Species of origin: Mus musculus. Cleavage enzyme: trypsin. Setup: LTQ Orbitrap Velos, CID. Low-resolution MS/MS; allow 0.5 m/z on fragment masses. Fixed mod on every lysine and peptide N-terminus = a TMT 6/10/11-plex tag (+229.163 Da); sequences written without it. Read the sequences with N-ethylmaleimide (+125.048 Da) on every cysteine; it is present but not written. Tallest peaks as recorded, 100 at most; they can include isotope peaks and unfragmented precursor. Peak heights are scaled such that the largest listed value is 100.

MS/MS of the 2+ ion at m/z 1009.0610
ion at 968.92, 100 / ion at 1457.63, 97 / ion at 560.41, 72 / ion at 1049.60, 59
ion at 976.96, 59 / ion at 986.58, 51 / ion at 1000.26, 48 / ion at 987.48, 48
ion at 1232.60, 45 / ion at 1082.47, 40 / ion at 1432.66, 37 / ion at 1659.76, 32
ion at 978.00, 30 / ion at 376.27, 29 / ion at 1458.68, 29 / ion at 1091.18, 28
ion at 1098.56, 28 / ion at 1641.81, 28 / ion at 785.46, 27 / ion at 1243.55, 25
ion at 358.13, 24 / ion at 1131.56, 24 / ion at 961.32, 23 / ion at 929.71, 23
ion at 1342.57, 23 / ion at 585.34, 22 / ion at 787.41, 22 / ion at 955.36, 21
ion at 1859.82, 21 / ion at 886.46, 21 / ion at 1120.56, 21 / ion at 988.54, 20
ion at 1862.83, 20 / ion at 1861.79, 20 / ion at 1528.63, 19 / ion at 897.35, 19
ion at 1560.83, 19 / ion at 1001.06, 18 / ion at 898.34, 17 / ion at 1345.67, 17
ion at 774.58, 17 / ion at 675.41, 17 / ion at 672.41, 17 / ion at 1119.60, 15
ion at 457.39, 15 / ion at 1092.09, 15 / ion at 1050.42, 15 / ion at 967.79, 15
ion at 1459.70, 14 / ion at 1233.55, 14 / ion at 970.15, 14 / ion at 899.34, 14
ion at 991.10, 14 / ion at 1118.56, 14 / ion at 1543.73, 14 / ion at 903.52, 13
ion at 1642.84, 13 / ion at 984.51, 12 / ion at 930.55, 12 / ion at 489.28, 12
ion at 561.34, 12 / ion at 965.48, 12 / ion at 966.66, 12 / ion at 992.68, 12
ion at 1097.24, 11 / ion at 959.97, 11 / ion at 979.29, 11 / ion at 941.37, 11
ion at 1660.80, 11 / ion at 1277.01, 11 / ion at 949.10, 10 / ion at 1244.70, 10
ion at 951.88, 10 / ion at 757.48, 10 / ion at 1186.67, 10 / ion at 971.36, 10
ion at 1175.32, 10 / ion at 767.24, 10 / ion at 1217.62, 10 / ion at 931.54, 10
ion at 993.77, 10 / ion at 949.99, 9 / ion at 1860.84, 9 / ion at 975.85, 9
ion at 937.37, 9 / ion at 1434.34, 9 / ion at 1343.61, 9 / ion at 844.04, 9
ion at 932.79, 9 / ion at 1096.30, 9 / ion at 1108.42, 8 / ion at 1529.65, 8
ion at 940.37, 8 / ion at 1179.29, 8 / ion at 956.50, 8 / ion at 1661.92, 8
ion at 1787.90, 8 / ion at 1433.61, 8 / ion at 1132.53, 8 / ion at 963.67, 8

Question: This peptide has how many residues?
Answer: 13 amino acid residues.

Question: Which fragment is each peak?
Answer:
m/z 358.13: b1
m/z 376.27: y1
m/z 457.39: b2
m/z 489.28: y2
m/z 560.41: y3
m/z 561.34: y3 M+1
m/z 585.34: b3
m/z 672.41: b4
m/z 675.41: y4
m/z 757.48: a5 or y5-17
m/z 774.58: y5
m/z 785.46: b5
m/z 886.46: b6
m/z 903.52: y6
m/z 1000.26: precursor-18(2+)
m/z 1131.56: y7
m/z 1132.53: y7 M+1
m/z 1232.60: y8
m/z 1233.55: y8 M+1
m/z 1243.55: b8
m/z 1244.70: b8 M+1
m/z 1342.57: b9
m/z 1343.61: b9 M+1
m/z 1345.67: y9
m/z 1432.66: y10
m/z 1433.61: y10 M+1
m/z 1457.63: b10
m/z 1458.68: b10 M+1
m/z 1528.63: b11
m/z 1529.65: b11 M+1
m/z 1543.73: y11-17
m/z 1560.83: y11
m/z 1641.81: b12
m/z 1659.76: y12
m/z 1660.80: y12 M+1

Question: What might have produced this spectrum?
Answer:
- QVQSLTCEVDALK (0.99)

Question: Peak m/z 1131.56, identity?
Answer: m/z 1131.56 represents y7, namely the last 7 residues (CEVDALK), charge 1+.